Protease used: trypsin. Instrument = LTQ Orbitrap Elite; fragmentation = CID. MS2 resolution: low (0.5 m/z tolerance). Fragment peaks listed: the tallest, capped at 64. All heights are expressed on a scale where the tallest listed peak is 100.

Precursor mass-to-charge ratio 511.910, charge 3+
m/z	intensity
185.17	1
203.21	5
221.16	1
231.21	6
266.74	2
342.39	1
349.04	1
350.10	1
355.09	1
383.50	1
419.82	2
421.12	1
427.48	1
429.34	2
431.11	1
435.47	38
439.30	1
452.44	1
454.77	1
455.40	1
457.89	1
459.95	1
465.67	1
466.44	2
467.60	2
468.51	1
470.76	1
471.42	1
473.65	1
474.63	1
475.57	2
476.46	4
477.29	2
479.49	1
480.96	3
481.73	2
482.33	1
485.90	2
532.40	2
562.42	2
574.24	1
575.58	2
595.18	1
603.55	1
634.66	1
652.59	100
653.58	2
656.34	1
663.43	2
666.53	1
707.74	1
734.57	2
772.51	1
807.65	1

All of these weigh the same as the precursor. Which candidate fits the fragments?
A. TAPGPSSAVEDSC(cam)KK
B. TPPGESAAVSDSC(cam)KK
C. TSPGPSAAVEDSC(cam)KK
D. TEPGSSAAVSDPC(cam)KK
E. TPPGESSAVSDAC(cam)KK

D, sequence TEPGSSAAVSDPC(cam)KK. The matched b and y ions number 3 for A, 2 for B, 3 for C, 9 for D and 6 for E.

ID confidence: 0.99
What each peak is: a2 (203.21), b2 (231.21), y4^2+ (266.74), y3 (435.47), y11^2+ (575.58), y13^2+ (652.59), y6 (734.57)